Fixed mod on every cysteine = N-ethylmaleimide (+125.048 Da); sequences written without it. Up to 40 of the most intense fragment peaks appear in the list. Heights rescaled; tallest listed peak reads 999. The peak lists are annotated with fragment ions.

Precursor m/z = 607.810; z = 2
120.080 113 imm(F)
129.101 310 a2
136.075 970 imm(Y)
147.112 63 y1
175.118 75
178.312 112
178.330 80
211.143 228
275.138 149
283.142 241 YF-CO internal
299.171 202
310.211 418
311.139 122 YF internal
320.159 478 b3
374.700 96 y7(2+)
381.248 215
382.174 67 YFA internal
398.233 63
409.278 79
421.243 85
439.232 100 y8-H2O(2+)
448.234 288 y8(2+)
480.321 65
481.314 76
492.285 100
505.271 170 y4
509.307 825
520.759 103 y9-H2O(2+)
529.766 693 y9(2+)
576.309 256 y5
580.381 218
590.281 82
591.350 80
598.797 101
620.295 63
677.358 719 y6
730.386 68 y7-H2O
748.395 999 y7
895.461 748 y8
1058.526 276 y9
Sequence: GVYFATASRDK
Match confidence: near certain
Other candidates: none
Share of listed intensity explained: 67%; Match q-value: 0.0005; Observed mass: 1213.605 Da

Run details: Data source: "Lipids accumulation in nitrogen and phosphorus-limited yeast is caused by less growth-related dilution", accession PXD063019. Species in the dataset: Yarrowia lipolytica and Rhodotorula toruloides. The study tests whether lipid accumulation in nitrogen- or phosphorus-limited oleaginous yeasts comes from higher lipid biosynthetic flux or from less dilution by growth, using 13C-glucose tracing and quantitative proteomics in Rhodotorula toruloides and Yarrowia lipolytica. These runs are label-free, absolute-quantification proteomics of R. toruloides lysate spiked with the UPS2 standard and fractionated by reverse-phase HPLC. Sample conditions: strain: IFO0880; material: cells; method: label-free data-dependent acquisition, Orbitrap Fusion Lumos. Protease used: trypsin. Fragmentation was done with HCD.